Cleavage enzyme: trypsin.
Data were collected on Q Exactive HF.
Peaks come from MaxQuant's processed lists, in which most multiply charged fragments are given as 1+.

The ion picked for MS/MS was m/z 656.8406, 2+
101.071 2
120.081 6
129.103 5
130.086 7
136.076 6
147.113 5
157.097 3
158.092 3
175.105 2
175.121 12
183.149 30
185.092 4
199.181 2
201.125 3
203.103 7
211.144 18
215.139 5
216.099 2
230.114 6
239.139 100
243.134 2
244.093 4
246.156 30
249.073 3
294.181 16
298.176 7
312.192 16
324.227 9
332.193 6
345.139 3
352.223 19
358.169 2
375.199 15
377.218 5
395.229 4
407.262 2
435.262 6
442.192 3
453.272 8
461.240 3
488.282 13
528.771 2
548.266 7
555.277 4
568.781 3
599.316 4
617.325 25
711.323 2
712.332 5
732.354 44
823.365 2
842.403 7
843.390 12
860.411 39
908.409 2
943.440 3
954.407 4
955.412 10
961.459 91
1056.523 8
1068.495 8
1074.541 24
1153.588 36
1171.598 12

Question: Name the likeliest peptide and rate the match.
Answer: [Formyl]-LPLTQDEIEAR
Match confidence: very likely, 90%
Close rivals: -

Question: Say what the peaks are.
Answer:
* 101.07 = Q immonium
* 158.09 = y_1-NH3
* 175.12 = y_1
* 211.14 = a_2
* 215.14 = LT internal
* 216.10 = QD-CO internal
* 230.11 = TQ internal
* 239.14 = b_2
* 243.13 = EI internal
* 244.09 = QD internal
* 246.16 = y_2
* 294.18 = PLT-H2O internal
* 312.19 = PLT internal
* 324.23 = a_3
* 345.14 = TQD internal
* 352.22 = b_3
* 358.17 = y_3-NH3
* 375.20 = y_3
* 435.26 = b_4-H2O
* 453.27 = b_4
* 488.28 = y_4
* 528.77 = y_9-H2O^2
* 555.28 = PLTQD internal
* 599.32 = y_5-H2O
* 617.33 = y_5
* 732.35 = y_6
* 842.40 = y_7-H2O
* 843.39 = y_7-NH3
* 860.41 = y_7
* 943.44 = y_8-H2O
* 961.46 = y_8
* 1056.52 = y_9-H2O
* 1074.54 = y_9
* 1153.59 = y_10-H2O
* 1171.60 = y_10

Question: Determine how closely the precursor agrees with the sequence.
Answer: The calculated m/z equals 656.8408; accordingly, the error equals -0.3 ppm.

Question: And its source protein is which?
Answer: Uncharacterized protein (SMACR_01282, A0A8S8ZXI4), residues 372 to 382.